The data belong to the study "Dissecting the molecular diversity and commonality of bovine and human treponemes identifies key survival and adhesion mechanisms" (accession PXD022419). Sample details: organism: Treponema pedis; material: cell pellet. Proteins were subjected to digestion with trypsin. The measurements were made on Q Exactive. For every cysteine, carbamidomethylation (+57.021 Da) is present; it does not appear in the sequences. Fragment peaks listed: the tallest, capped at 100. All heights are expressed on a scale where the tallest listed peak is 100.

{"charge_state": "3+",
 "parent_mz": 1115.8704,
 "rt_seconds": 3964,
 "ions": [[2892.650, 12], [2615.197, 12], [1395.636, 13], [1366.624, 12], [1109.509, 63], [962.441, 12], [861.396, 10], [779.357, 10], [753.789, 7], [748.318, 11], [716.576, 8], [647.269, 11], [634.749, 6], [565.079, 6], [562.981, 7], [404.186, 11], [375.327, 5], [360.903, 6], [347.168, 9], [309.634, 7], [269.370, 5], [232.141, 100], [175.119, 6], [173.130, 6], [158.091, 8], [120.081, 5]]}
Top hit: DKFTSAEMGVSGANIAVAETGTVFTLTNEGN(deam)GR, highly likely, 90%
Modifications: deamidation on N31
Formula: C141H225N39O53S
Theoretical neutral mass: 3344.5831 Da
Precursor mass error: +1.9 ppm
Explained intensity: 76%
Bonds covered: 12 of 32
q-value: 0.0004
Protein: (Fe-S)-binding protein (TPE_1245, S5ZU81)
Protein positions: 189-221
Precursor neutral mass: 3344.589 Da
Order not fixed by the main ion series: D1-E7, M8-N14, I15-T20, G21-V23, N28-E29
Ion assignments: F immonium (120.081), y1-17 (158.091), y1 (175.119), y2 (232.141), y3 (347.168), y4 (404.186), y6 (647.269), y7 (748.318), b7 (779.357), y8 (861.396), y9 (962.441), y10 (1109.509), y13 (1366.624), b14 (1395.636)